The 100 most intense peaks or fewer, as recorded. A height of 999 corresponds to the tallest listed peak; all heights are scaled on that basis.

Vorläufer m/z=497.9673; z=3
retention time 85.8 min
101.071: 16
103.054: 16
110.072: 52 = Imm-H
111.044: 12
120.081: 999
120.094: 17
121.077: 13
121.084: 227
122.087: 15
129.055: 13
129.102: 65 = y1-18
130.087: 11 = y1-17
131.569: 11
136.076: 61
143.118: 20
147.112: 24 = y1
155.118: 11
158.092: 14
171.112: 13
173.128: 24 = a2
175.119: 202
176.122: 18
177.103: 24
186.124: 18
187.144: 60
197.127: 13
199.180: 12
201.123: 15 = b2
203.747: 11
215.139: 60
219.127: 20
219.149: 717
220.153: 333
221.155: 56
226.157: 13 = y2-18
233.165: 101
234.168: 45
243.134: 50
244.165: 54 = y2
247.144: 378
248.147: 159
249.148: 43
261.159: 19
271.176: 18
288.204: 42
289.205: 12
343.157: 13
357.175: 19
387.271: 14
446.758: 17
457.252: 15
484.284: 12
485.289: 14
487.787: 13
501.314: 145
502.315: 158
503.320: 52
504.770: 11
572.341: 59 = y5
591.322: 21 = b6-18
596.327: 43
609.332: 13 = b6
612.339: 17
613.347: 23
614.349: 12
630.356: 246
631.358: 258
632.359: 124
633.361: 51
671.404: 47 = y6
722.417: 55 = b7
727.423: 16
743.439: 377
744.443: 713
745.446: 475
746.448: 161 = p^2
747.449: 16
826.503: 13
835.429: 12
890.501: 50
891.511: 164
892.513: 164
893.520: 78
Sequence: SLHASLLVVTLNPK
Reliability: 90%
Modifications: none | Chemical formula: C68H118N18O19 | Precursor mass error: -1.3 ppm | Cleavages seen: 7 of 13 | Protein's organism: Mus musculus | Order not fixed by the main ion series: S1-L2, H3-L6, T10-N12

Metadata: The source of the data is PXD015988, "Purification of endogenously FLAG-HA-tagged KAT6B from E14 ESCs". This sample is of Mus musculus origin. Enzymatic digestion was performed using trypsin. Instrument: Orbitrap Fusion Lumos (fragmentation by HCD).